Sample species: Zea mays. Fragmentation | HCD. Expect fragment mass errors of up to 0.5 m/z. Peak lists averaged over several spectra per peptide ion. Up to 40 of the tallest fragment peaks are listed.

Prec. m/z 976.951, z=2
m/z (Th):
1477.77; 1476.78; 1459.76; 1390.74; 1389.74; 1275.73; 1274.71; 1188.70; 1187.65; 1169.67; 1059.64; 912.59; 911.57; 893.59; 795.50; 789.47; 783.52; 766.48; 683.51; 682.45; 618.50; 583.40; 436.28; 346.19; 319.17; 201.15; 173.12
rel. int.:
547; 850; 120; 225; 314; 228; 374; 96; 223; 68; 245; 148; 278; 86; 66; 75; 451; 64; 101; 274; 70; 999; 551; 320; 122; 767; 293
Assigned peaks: a2 at 173.12; b2 at 201.15; b3-H2O at 346.19; y4 at 436.28; y5 at 583.40; y6 at 682.45; y6 13C at 683.51; y7 at 783.52; y14²⁺ at 795.50; y8-H2O at 893.59; y8 at 911.57; y8 13C at 912.59; y10-H2O at 1169.67; y10 at 1187.65; y10 13C at 1188.70; y11 at 1274.71; y11 13C at 1275.73; y12 at 1389.74; y12 13C at 1390.74; y13-NH3 at 1459.76; y13 at 1476.78; y13 13C at 1477.77
First choice: EAYLSDSEFQTVFGMTK - 99%
Explained intensity: 93% | Bonds covered: 11 of 16 | Order not fixed by the main ion series: E1-A2, E8-F9, G14-K17